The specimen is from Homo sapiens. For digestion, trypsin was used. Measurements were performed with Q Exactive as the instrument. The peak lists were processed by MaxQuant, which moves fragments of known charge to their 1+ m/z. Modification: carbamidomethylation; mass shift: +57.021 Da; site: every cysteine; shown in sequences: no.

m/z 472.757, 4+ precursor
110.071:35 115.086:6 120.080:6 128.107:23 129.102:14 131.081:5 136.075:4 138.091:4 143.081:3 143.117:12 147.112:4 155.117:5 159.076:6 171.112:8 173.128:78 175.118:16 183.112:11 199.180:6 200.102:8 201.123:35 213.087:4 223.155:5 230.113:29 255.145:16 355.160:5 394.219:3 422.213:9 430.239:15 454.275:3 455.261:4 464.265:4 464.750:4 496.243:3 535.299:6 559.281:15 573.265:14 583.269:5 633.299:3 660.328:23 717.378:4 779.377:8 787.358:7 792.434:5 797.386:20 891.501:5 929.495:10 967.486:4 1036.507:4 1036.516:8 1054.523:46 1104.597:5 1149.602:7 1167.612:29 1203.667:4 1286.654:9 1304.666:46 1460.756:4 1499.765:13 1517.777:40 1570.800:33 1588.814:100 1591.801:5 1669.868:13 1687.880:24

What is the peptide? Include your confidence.
VTVAGGVHISGLHTESAPR
Confidence in the match: high, 99%

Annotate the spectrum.
1588.814 [y16], 173.128 [a2], 1304.666 [y12], 1054.523 [y10], 1517.777 [y15], 110.071 [H immonium], 201.123 [b2], 1570.800 [y16-18], 1167.612 [y11], 1687.880 [y17], 660.328 [y6], 797.386 [y7], 255.145 [y2-17], 175.118 [y1], 559.281 [y5], 430.239 [y4], 1499.765 [y15-18], 1669.868 [y17-18], 143.117 [int VA-28], 183.112 [b2-18], 1286.654 [y12-18], 779.377 [y7-18], 1036.516 [y10-18], 171.112 [int VA], 1149.602 [y11-18], 159.076 [int SA], 131.081 [int SA-28], 1460.756 [y14], 967.486 [y9]

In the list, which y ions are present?
y1, y4, y5, y6, y7, y9, y10, y11, y12, y14, y15, y16 and y17.

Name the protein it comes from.
Fatty acid synthase (FASN, P49327), residues 1086 to 1104.

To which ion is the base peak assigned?
You are looking at y16 at m/z 1588.814, which corresponds to the last 16 residues (AGGVHISGLHTESAPR), charge 1+.